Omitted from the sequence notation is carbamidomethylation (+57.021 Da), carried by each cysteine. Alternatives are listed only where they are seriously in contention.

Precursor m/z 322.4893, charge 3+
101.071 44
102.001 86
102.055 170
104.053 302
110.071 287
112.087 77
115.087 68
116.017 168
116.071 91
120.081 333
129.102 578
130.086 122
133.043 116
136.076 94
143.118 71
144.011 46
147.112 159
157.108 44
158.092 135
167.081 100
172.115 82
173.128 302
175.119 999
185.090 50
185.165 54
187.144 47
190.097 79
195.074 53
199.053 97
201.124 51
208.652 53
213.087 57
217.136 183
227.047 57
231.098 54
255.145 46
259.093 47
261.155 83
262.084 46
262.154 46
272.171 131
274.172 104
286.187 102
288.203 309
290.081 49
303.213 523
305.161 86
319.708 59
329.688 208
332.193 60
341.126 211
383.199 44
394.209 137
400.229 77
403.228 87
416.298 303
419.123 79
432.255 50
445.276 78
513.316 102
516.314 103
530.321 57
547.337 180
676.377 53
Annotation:
  175.119 y1 +R
  303.213 y2 +K
  416.298 y3 +I
  208.652 y3(2+)
  547.337 y4 +M
  274.172 y4(2+)
  676.377 y5 +E
  290.081 b2 +CE
  419.123 b3 +E
  157.108 y1-H2O
  158.092 y1-NH3
  286.187 y2-NH3
  329.688 y5-H2O(2+)
  394.209 y6-H2O(2+)
  133.043 a1
  262.084 a2
  102.055 imm(E)
  104.053 imm(M)
  112.087 imm(R-NH3)
Interpretation: CEEMIKR 0.50; else CEEMLKR 0.50
I/L variants: identical fragment masses.

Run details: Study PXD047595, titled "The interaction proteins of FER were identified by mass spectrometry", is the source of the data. Derived from Arabidopsis thaliana. Conditions of this sample: genotype: FER-GFP transgenic; treatment: FER-GFP pull-down. Proteolytic enzyme: trypsin. Note that the data were acquired on Q Exactive Plus with HCD fragmentation.